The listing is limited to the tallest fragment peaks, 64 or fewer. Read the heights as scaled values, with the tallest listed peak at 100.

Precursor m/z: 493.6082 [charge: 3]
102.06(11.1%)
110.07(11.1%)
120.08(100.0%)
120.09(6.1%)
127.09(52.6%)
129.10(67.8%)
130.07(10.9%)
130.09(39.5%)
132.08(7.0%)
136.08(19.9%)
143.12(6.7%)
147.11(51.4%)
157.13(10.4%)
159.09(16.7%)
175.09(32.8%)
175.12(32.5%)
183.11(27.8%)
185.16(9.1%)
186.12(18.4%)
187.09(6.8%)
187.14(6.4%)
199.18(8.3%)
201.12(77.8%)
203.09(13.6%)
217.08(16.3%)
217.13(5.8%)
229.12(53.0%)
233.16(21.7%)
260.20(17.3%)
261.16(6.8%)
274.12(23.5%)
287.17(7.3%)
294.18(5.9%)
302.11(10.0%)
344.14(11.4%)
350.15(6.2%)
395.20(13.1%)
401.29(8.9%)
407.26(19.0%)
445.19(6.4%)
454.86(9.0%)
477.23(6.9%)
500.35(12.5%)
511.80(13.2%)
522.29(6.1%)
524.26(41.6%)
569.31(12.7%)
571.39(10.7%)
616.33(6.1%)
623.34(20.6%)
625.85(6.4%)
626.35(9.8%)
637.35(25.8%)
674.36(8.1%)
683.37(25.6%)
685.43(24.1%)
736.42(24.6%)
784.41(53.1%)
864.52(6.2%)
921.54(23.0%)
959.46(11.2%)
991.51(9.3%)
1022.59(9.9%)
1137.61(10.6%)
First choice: IDLDTGKITDFIK
Assignment confidence: very strong
Molecular formula: C67H111N15O22
Calculated monoisotopic mass: 1477.8028 Da
Precursor error: -0.0 ppm
Matched intensity: 55%
Cleavages seen: 12 of 12
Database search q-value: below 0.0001
Neutral mass: 1477.803 Da
Marked peaks: 120.08 [imm(F)], 129.10 [y1-H2O], 130.09 [y1-NH3], 147.11 [y1], 186.12 [internal-GK], 201.12 [a2], 217.08 [internal-DT], 229.12 [b2], 233.16 [internal-FI-CO], 260.20 [y2], 261.16 [internal-FI], 287.17 [internal-TGK], 344.14 [internal-DLD], 407.26 [y3], 445.19 [internal-DLDT], 477.23 [internal-ITDF], 511.80 [y9 2+], 522.29 [y4], 569.31 [y10 2+], 623.34 [y5], 625.85 [y11 2+], 626.35 [y11 2+ M+1], 674.36 [y12-H2O 2+], 683.37 [y12 2+], 736.42 [y6], 864.52 [y7], 921.54 [y8], 1022.59 [y9], 1137.61 [y10]
Probably mixed in: DWNAVLLR/2 at m/z 493.77, with 175.12 [y1], 302.11 [b2], 401.29 [y3], 500.35 [y4], 571.39 [y5], 685.43 [y6]

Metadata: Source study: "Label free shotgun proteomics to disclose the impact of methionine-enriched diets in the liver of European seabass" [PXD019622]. organism=Dicentrarchus labrax. Conditions of this sample: material: liver; time: 85 days of feeding. Protein digestion was performed with trypsin. What were the spectra measured on? Q Exactive.